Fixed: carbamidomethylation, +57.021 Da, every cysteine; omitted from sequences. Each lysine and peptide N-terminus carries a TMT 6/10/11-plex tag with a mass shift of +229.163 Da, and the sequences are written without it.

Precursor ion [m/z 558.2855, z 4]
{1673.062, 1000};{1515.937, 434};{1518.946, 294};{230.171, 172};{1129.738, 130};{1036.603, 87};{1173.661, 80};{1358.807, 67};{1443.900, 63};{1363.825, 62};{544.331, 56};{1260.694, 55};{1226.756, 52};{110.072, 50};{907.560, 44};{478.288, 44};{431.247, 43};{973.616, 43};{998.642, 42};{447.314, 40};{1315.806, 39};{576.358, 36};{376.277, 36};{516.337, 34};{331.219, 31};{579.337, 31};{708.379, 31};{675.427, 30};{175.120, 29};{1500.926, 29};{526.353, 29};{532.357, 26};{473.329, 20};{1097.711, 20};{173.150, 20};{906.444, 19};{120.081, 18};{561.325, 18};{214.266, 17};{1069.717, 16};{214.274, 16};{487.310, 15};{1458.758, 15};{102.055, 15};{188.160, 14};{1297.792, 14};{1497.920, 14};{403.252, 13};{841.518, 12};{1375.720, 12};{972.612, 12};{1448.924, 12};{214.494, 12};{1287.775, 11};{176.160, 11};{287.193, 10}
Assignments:
175.120: y1
907.560: y5
1036.603: y6
1173.661: y7
1260.694: y8
1375.720: y9
331.219: b1
478.288: b2
579.337: b3
708.379: b4
1458.758: y10-CH4SO
561.325: b3-H2O
906.444: b6-CH4SO
102.055: imm(E)
110.072: imm(H)
120.081: imm(F)
230.171: cleaved tag
Putative peptide: TFTEM(ox)DSHEEKVFR
ID confidence: highly likely
Alternatives: none found
Modifications: oxidation on M5
Theoretical neutral mass: 2229.1142 Da
Mass error: -0.6 ppm
Matched intensity: 21%
Cleavages seen: 10 of 13
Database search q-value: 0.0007
Protein match: Coatomer subunit delta (ARCN1, P48444)
Taxon: Homo sapiens
Residues whose order the peaks leave open: E10-F13

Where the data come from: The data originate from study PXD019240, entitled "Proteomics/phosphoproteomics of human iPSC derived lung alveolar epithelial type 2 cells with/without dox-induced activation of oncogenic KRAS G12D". This sample is of Homo sapiens origin. Recorded for this sample: strain: iPSC line with NKX2-1 GFP and SFTPC tdTomato reporters; material: iPSC-derived alveolar epithelial type 2 cells; genotype: doxycycline-inducible KRAS G12D in AAVS1; extract: whole proteome; tmt mix: doxycycline vs vehicle. Digestion protease: trypsin. The peptides were measured on Q Exactive HF-X. Fragments with a clear isotope pattern were recalculated as singly charged ions.